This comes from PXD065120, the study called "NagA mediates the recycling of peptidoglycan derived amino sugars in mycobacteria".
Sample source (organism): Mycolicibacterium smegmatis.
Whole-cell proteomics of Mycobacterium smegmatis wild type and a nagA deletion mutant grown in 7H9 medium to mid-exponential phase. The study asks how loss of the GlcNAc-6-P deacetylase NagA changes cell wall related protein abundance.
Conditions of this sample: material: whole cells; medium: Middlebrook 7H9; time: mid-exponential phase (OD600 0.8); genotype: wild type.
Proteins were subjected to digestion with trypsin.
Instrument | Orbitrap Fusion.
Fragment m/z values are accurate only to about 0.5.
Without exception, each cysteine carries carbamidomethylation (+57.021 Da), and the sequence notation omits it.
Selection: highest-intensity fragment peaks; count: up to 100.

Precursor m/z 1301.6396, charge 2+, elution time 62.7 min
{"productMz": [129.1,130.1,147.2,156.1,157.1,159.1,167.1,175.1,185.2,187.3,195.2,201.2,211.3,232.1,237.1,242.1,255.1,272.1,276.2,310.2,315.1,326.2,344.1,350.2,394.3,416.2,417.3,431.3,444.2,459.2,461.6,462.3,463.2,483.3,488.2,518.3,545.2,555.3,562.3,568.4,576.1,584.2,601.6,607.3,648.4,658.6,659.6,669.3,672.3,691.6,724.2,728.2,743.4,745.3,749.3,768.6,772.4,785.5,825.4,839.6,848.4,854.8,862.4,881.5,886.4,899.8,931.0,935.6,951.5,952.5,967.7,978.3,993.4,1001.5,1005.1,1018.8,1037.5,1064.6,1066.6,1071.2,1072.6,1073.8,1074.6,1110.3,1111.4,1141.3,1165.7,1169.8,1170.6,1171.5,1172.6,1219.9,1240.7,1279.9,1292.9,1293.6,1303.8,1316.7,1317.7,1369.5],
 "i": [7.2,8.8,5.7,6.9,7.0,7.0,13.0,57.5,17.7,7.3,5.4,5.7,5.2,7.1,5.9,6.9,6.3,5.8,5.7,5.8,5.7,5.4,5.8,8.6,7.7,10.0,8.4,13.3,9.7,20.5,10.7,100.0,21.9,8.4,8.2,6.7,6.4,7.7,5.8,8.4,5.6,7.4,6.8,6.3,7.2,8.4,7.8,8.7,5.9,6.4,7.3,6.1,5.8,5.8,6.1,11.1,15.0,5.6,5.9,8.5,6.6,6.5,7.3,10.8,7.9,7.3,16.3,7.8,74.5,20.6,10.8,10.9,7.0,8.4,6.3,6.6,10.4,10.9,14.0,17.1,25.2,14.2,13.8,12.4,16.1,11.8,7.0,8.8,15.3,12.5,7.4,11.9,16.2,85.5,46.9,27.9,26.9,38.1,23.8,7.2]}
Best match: TYGHPIVLRPVSSEDAMTADWTR
Estimated probability: 99%
Molecular formula: C114H176N32O36S
Theoretical neutral mass: 2601.2646 Da
Precursor error: +0.0 ppm
Matched intensity: 42%
Bond coverage: 13 of 22
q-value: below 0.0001
Protein match: GMP synthase [glutamine-hydrolyzing] (guaA, A0QSV0)
Assignments: 175.1 (y1); 276.2 (y2); 462.3 (y3); 648.4 (y5); 749.3 (y6); 951.5 (y8); 1066.6 (y9); 967.7 (y17²⁺); 1072.6 (y19²⁺); 1141.3 (y20²⁺); 1169.8 (y21²⁺); 459.2 (b4); 669.3 (b6); 881.5 (b8); 1037.5 (b9); 1071.2 (b20²⁺); 157.1 (y1-H2O); 444.2 (y3-H2O); 862.4 (y7-H2O); 1303.8 (b12-NH3); 237.1 (a2); 431.3 (a4); 1292.9 (precursor-H2O²⁺); 159.1 (Imm-W); 463.2 (y3 iso1); 952.5 (y8 iso1)